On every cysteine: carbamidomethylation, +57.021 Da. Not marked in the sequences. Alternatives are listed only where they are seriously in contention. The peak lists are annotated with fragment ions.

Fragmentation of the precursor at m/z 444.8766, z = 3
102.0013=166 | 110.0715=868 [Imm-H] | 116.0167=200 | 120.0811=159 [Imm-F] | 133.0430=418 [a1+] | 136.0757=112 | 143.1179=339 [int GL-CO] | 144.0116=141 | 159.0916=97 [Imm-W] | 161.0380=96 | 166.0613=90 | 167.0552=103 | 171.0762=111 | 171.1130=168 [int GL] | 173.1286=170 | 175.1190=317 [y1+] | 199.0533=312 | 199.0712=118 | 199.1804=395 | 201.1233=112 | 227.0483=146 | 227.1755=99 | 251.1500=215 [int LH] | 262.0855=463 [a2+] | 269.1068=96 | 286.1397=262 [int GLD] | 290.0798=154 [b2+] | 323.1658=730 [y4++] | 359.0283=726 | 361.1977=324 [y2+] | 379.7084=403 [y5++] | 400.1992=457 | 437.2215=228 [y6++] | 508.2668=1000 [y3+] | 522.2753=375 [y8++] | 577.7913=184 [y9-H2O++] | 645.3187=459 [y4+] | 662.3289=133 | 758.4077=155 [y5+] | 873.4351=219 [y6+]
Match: CEGLDLHFWR (confidence 0.99)
Molecular formula: C60H85N17O16S | Error: -0.1 ppm | Matched intensity: 67% | Protein match: Testin (NEMVEDRAFT_v1g158093, A7RFY0) | Position in protein: 38-47 | Neutral mass: 1331.608 Da | Residues the ladder does not order: C1-E2, G3-L4

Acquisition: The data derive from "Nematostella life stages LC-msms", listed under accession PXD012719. The origin of the sample is Nematostella vectensis. Digestion of the proteins employed trypsin. Note that the data were acquired on Q Exactive with HCD fragmentation.